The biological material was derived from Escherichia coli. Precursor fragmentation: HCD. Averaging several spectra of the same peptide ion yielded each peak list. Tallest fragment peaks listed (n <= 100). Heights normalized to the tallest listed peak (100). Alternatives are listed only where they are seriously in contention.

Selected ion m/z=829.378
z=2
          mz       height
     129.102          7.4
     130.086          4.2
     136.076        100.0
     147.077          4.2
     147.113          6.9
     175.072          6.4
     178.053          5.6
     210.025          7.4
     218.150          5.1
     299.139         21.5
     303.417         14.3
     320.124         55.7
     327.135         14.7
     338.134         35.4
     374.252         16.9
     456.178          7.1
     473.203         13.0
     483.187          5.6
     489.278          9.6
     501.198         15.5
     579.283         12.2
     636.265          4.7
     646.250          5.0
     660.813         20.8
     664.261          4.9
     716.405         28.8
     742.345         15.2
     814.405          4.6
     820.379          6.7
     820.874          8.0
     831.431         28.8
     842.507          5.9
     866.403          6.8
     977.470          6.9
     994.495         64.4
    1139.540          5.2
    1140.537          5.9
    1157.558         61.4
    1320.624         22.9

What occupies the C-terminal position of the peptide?
It is lysine (K).

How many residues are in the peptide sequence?
Length: 13 residues.

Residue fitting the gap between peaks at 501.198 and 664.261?
The step is 163.063; tyrosine (Y) has residue mass 163.063 and matches it.

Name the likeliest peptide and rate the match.
SSYYYYDNIDRAK
Reliability: 0.99
Also possible: none

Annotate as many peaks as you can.
- imm(Y), 136.076
- y8, 994.495
- y9, 1157.558
- b3-H2O, 320.124
- b3, 338.134
- y6, 716.405
- y7, 831.431
- y10, 1320.624
- internal YY-CO, 299.139
- y10++, 660.813
- y3, 374.252
- b4, 501.198
- y11++, 742.345
- internal YY, 327.135
- a4, 473.203
- y9++, 579.283
- y4, 489.278
- prec-H2O++ iso1, 820.874
- y1-H2O, 129.102
- y8-NH3, 977.470
- y1, 147.113
- prec-H2O++, 820.379
- b2, 175.072
- y9-NH3, 1140.537
- b4-H2O, 483.187
- y9-H2O, 1139.540
- y2, 218.150
- b5-H2O, 646.250
- b5, 664.261
- a5, 636.265
- y7-NH3, 814.405
- a2, 147.077
- y1-NH3, 130.086

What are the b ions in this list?
b2, b3, b4 and b5.